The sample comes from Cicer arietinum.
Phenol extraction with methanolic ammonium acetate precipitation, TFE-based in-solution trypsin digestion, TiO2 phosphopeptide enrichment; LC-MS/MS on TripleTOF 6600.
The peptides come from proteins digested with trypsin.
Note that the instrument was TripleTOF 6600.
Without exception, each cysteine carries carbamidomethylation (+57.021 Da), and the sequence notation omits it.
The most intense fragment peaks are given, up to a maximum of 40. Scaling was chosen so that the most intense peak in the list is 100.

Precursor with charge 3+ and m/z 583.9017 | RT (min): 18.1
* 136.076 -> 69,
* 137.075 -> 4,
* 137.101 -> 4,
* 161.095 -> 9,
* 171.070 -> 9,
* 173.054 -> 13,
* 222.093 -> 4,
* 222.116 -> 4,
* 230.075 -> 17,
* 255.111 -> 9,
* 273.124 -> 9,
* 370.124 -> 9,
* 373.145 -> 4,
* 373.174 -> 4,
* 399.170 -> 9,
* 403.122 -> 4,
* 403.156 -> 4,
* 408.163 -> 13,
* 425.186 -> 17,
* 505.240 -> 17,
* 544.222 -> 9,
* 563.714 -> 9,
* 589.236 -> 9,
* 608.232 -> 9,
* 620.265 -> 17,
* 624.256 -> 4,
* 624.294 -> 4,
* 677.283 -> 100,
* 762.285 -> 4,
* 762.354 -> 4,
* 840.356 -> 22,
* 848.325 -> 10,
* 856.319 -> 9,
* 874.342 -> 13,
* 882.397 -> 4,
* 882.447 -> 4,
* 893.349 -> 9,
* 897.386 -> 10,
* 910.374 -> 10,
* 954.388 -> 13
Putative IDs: {"TSTGGGYGDGGYGDNTDR": "90%"}
Explained intensity: 59%
Bonds covered: 7 of 17
Observed mass: 1748.683 Da
Stretches of unproven order: T1-Y7, G8-D9, N15-R18
Fragment matches: 136.08 (immonium Y); 161.10 (a2); 230.08 (DN internal); 273.12 (y2-NH3); 505.24 (y4); 563.71 (y11++); 620.27 (y5); 624.26 (b7); 677.28 (y6); 840.36 (y7); 897.39 (y8); 954.39 (y9)